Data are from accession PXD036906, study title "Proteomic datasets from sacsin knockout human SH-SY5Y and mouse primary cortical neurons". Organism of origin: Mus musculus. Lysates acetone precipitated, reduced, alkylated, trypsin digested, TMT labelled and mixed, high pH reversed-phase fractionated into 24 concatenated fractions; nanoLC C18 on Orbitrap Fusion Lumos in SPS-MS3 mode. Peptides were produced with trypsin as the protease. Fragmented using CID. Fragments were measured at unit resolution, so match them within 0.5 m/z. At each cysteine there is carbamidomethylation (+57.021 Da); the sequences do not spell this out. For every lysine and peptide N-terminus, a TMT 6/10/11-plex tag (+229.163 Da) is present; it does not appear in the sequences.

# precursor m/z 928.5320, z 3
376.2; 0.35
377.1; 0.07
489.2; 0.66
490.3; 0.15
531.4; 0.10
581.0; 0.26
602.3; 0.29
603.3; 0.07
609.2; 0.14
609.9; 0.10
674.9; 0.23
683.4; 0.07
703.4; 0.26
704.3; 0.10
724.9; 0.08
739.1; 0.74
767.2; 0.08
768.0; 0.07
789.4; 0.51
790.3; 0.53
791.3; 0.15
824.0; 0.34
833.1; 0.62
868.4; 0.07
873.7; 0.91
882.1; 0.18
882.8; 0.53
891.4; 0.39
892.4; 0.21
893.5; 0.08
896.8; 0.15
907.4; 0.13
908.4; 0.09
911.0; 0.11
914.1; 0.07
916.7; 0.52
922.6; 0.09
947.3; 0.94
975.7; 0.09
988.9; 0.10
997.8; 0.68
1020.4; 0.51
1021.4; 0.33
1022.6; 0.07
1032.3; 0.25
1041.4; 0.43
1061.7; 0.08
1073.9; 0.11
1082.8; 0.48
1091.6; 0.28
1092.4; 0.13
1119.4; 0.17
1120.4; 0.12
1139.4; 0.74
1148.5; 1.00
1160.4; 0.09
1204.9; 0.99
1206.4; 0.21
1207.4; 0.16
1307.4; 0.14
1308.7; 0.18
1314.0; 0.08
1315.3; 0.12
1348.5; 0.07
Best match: KQTGSTVGMQTSVETSTLLK 0.99
Chemical formula: C111[13C]12H214N27[15N]3O39S
Calculated monoisotopic mass: 2782.5719 Da
Backbone bonds with an ion: 14 of 19
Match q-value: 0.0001
Protein's organism: Mus musculus
Peaks accounted for:
376.2 → y1
489.2 → y2
602.3 → y3
703.4 → y4
790.3 → y5
891.4 → y6
1020.4 → y7
1119.4 → y8
1206.4 → y9
1061.7 → b6
531.4 → b6++
1160.4 → b7
581.0 → b7++
609.2 → b8++
1348.5 → b9
674.9 → b9++
739.1 → b10++
789.4 → b11++
833.1 → b12++
882.8 → b13++
947.3 → b14++
997.8 → b15++
1041.4 → b16++
1091.6 → b17++
1148.5 → b18++
1204.9 → b19++
824.0 → b12-H2O++
873.7 → b4 or b13-H2O++
922.6 → p-H2O+++
377.1 → y1 13C
490.3 → y2 13C
603.3 → y3 13C
704.3 → y4 13C
791.3 → y5 13C
892.4 → y6 13C
1021.4 → y7 13C
1120.4 → y8 13C
1207.4 → y9 13C